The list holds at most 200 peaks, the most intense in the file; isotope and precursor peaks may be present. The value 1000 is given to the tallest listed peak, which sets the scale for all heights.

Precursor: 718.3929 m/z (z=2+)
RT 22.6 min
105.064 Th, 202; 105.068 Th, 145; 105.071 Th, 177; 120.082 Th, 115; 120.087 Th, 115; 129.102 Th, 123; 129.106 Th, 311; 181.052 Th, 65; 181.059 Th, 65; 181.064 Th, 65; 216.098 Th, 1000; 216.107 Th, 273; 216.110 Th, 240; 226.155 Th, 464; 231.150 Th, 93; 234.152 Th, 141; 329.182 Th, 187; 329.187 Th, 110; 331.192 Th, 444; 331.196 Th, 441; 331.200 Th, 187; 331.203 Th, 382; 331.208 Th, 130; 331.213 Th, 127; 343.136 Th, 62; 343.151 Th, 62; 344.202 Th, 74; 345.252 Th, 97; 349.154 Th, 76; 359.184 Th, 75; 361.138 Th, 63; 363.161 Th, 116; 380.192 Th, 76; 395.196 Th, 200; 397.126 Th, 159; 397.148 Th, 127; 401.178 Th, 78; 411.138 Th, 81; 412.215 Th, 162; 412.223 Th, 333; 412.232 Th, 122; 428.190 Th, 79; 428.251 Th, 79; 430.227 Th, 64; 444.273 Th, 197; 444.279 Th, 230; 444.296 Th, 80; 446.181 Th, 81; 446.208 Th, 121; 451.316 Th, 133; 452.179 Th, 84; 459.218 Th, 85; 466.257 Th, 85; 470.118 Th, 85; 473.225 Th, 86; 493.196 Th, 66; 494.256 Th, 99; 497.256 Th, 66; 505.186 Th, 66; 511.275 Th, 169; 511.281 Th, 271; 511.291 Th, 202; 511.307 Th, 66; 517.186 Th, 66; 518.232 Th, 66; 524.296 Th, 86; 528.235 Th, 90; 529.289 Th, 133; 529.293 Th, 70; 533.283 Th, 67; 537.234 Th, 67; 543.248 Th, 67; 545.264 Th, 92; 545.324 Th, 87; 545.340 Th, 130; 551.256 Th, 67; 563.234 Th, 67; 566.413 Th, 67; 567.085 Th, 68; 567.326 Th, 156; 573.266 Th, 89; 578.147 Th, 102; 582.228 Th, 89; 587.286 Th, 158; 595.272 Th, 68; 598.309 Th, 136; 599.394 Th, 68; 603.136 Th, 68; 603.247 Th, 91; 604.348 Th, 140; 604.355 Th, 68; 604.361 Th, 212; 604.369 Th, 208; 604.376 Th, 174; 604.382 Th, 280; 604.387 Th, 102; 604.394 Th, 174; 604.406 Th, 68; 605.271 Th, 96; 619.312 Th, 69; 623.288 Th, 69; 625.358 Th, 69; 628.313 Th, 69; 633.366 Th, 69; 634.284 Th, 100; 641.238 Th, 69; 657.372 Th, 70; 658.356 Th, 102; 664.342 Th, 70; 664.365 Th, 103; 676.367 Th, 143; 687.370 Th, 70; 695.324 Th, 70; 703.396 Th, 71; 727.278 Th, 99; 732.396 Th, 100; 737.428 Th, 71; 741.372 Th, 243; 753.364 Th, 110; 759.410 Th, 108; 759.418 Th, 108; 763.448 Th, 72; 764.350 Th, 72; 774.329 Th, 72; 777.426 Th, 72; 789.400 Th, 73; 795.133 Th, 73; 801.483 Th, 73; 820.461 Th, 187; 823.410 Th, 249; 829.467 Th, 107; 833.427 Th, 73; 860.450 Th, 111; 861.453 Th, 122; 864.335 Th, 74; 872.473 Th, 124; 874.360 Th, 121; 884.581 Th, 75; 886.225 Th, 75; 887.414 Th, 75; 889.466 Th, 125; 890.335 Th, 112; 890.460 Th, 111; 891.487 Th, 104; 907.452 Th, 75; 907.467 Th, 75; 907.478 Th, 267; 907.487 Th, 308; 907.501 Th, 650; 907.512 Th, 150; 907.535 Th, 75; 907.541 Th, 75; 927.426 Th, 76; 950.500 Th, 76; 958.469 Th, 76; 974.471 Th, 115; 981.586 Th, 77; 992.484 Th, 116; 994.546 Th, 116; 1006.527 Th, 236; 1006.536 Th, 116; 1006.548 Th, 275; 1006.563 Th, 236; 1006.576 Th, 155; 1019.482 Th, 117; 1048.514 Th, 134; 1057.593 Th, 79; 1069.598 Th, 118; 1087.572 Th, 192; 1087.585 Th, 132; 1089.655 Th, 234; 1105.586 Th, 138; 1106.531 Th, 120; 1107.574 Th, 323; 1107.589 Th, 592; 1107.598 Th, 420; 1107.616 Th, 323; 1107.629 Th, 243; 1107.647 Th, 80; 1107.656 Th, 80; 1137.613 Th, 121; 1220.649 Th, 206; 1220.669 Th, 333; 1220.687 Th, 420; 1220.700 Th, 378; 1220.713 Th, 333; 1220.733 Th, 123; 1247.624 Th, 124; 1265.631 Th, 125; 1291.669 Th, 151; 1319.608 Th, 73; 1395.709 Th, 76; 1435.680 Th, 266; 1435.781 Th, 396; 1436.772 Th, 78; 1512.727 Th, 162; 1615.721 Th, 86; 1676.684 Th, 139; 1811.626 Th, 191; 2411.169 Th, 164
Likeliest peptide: SQLTVSQFTLPKS
Assignment confidence: high
Formula: C64H106N16O21 | Theoretical neutral mass: 1434.7718 Da | Intensity explained: 19% | Backbone bonds with an ion: 8 of 12 | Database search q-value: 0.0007 | Protein match: Apolipoprotein B-100 (APOB, P04114) | Protein positions: 3818-3830 | Species: Homo sapiens | Measured neutral mass: 1434.771 Da | Residues whose order the peaks leave open: S1-Q2, Q7-F8, P11-S13
Peak annotations: 120.082 -> Imm-F, 216.098 -> b2, 329.182 -> b3, 331.196 -> y3, 412.223 -> b4-H2O, 430.227 -> b4, 444.279 -> y4, 511.291 -> b5-H2O, 529.289 -> b5, 545.340 -> y5, 598.309 -> b6-H2O, 820.461 -> y7, 889.466 -> y8-H2O, 907.487 -> y8, 992.484 -> b9, 1006.563 -> y9, 1087.572 -> b10-H2O, 1105.586 -> b10, 1107.598 -> y10, 1220.687 -> y11, 1435.781 -> prec, 1436.772 -> prec isotope

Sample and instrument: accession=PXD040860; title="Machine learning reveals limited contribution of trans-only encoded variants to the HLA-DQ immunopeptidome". The biological material was derived from Homo sapiens. The sample: run type: fraction series; strain: IHW09084; material: HLA-homozygous B lymphoblastoid cells; medium: RPMI with 15% fetal bovine serum and sodium pyruvate; extract: HLA-DQ-bound peptides (SPVL3 antibody affinity eluate); fraction: RP-HPLC fraction 21. Keep in mind that nobody digested this sample with a protease before measuring it. The data come from TripleTOF 5600.